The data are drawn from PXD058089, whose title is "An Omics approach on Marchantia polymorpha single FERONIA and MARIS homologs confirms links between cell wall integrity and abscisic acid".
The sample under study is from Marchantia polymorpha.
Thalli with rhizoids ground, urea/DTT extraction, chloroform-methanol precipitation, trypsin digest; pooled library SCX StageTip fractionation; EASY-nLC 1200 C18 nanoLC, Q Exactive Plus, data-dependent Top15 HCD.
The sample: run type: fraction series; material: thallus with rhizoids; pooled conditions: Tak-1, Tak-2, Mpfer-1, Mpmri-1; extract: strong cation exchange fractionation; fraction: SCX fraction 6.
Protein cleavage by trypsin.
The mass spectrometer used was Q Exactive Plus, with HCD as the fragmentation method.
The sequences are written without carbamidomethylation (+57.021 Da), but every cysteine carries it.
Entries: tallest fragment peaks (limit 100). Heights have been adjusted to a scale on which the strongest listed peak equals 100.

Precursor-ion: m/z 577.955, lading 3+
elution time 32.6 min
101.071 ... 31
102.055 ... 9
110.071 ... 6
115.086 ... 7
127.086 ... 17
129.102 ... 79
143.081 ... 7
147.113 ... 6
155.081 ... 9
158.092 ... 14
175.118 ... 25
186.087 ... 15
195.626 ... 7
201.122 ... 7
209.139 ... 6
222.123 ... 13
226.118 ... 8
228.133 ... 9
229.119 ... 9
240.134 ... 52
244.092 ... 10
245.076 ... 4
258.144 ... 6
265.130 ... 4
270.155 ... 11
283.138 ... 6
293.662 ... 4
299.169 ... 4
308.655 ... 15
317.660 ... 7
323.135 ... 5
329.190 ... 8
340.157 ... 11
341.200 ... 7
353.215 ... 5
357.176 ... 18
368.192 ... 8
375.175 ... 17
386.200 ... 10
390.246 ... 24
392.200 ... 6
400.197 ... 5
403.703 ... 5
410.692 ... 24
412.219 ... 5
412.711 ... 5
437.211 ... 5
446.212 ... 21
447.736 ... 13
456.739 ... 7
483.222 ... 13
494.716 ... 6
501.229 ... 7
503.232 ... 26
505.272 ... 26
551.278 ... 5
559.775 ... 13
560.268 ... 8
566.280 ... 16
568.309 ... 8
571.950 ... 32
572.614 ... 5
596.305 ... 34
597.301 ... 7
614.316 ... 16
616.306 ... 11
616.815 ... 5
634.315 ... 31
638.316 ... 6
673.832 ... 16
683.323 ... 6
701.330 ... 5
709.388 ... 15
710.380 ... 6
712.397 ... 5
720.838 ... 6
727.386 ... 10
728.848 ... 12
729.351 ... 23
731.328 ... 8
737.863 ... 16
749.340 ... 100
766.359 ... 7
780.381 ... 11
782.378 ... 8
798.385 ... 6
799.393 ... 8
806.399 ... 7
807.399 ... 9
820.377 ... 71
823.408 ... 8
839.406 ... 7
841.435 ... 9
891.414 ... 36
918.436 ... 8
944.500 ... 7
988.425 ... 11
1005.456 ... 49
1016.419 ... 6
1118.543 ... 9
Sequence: EKQDLINAADEDSKR (confident)
Mods: none
Elemental formula: C70H118N22O29
Theoretical neutral mass: 1730.8435 Da
Backbone bonds with an ion: 12 of 14
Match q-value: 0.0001
Protein match: ATP synthase subunit b, chloroplastic (atpF, P06291)
Organism: Marchantia polymorpha
Measured neutral mass: 1730.843 Da
Order not fixed by the main ion series: E1-K2, S13-K14
Annotation: 749.340 = y6 | 820.377 = y7 | 240.134 = b2-H2O | 1005.456 = y9 | 891.414 = y8 | 596.305 = b5-H2O | 571.950 = precursor-H2O 3+ | 101.071 = imm. Q | 634.315 = y5 | 503.232 = y9 2+ | 505.272 = y4 | 175.118 = y1 | 410.692 = y7 2+ | 390.246 = y3 | 729.351 = y13-NH3 2+ | 446.212 = y8 2+ | 357.176 = QDL internal | 375.175 = y6 2+ | 614.316 = b5 | 673.832 = y12 2+ | 737.863 = y13 2+ | 709.388 = b6-H2O | 186.087 = NA internal | 308.655 = y5-H2O 2+ | 158.092 = y1-NH3 | 483.222 = b4-H2O | 447.736 = b8-H2O 2+ | 559.775 = y10 2+ | 728.848 = y13-H2O 2+ | 988.425 = y9-NH3 | 244.092 = QD internal | 386.200 = b3 | 841.435 = b7 | 228.133 = IN internal | 102.055 = a1 | 1118.543 = y10 | 229.119 = DL internal | 731.328 = y6-H2O | 368.192 = b3-H2O | 456.739 = b8 2+ | 201.122 = DL-CO internal | 195.626 = y3 2+ | 317.660 = y5 2+ | 501.229 = b4 | 115.086 = AA-CO internal | 143.081 = AA internal | 258.144 = b2 | 494.716 = y9-NH3 2+ | 412.219 = b7-H2O 2+ | 412.711 = b7-NH3 2+ | 299.169 = INA internal | 245.076 = DE internal